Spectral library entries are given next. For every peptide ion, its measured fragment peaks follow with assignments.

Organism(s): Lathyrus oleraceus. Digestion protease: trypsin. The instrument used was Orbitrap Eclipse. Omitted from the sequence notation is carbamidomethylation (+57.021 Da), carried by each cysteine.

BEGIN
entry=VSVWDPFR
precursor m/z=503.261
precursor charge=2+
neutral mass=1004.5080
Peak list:
84.044   0.037
84.081   0.048
86.096   0.080
102.055   0.017
116.070   0.012
120.081   0.183 <immonium F>
127.086   0.047
129.066   0.013
129.102   0.033
130.065   0.052
136.075   0.087
141.102   0.013
143.118   0.012
147.113   0.016
158.092   0.018 <y(1)-NH3>
159.091   0.111 <immonium W>
159.113   0.225 <a(2)>
169.097   0.043 <b(2)-H2O>
173.129   0.012
175.119   0.148 <y(1)>
183.149   0.040
187.087   0.025
187.108   0.134 <b(2)>
197.129   0.019
211.144   0.018
215.139   0.039
217.134   0.016 <int. PF-CO>
245.128   0.017 <int. PF>
256.145   0.012
258.160   0.040 <int. VW-CO>
261.156   0.016
262.153   0.014
268.166   0.084 <b(3)-H2O>
284.138   0.020
285.087   0.015
286.155   0.034 <int. VW>
302.114   0.031 <int. WD>
305.162   0.012 <y(2)-NH3>
352.163   0.035 <y(5)-NH3^2+>
360.677   0.017 <y(5)^2+>
387.200   0.015
401.180   0.012 <int. VWD>
401.229   0.025 <y(3)-H2O>
402.214   0.065 <y(3)-NH3>
419.241   1.000 <y(3)>
444.220   0.066
472.259   0.013 <b(4)>
517.241   0.018 <y(4)-NH3>
520.259   0.014
534.268   0.200 <y(4)>
538.264   0.014
599.314   0.018
607.283   0.065
617.325   0.025
623.289   0.028
662.397   0.020
680.802   0.017
703.322   0.017 <y(5)-NH3>
720.346   0.516 <y(5)>
793.364   0.020
819.414   0.221 <y(6)>
888.432   0.024 <y(7)-H2O>
906.446   0.269 <y(7)>
916.434   0.011
END
Assignment confidence: very strong

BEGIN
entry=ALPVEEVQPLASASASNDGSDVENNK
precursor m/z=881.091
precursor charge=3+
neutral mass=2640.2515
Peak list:
129.102   0.110 <y(1)-H2O>
147.113   0.074 <y(1)>
157.133   0.105 <a(2)>
169.133   0.130
183.149   0.153
197.128   0.079
228.135   0.087
234.145   0.268
257.161   0.281
261.156   0.074 <y(2)>
271.141   0.166
282.181   0.147 <b(3)>
285.156   0.303
326.171   0.160 <int. PVE>
332.164   0.079
334.164   0.078
339.204   0.114 <int. QPL>
341.675   0.091
351.203   0.089
356.230   0.546
358.168   0.081
375.199   0.200 <y(3)>
384.225   0.520
390.201   0.139
420.224   0.254
438.272   0.114 <int. VQPL>
446.743   0.111
455.215   0.262 <int. PVEE>
455.298   0.155
482.262   0.122
483.294   0.121
486.229   0.087 <y(4)-H2O>
491.263   0.235
504.242   0.217 <y(4)>
513.267   0.083
554.283   0.232 <int. PVEEV>
603.310   0.132 <y(5)>
620.305   0.112
682.342   0.559 <int. PVEEVQ>
697.263   0.081
707.338   0.370
718.336   0.098 <y(6)>
738.403   0.108 <b(7)>
805.373   0.101 <y(7)>
817.386   0.127
820.422   0.147
862.392   0.300 <y(8)>
866.461   0.133 <b(8)>
892.481   0.081
907.453   0.429
963.521   0.098 <b(9)>
977.418   0.189 <y(9)>
1036.501   0.275
1091.460   0.156 <y(10)>
1150.543   0.605
1161.482   0.083
1178.496   0.372 <y(11)>
1249.534   0.133 <y(12)>
1261.573   0.164
1278.596   0.076
1279.586   1.000
1336.562   0.186 <y(13)>
1378.653   0.665
1494.636   0.094 <y(15)>
END
Assignment confidence: very strong